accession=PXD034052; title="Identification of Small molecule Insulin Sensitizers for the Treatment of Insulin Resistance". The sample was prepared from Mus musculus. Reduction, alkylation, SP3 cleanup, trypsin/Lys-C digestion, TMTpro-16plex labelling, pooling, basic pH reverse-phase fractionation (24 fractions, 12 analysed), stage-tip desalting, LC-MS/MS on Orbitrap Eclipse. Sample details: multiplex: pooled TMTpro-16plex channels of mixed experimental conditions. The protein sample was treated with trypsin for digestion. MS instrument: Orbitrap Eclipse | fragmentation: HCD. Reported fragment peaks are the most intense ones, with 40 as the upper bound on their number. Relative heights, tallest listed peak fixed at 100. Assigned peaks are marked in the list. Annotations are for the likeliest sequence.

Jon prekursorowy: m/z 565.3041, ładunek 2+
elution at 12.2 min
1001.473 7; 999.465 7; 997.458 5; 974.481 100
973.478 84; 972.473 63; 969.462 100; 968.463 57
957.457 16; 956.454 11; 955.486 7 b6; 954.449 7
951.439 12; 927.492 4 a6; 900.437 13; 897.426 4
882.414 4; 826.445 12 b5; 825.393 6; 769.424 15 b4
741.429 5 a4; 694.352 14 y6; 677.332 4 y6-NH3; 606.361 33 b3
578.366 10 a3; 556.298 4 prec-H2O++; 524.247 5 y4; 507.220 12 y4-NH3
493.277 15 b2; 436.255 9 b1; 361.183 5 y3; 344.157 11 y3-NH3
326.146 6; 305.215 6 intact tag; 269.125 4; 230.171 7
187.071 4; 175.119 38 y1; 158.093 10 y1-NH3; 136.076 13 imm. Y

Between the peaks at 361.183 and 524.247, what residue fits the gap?
Delta = 163.064; match: tyrosine (Y) (residue mass 163.063).

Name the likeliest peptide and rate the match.
[TMTpro]-MGLYGER [confident, 99%]

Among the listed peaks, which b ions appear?
b1, b2, b3, b4, b5 and b6.

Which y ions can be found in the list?
y1, y3, y4 and y6.

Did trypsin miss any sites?
Zero.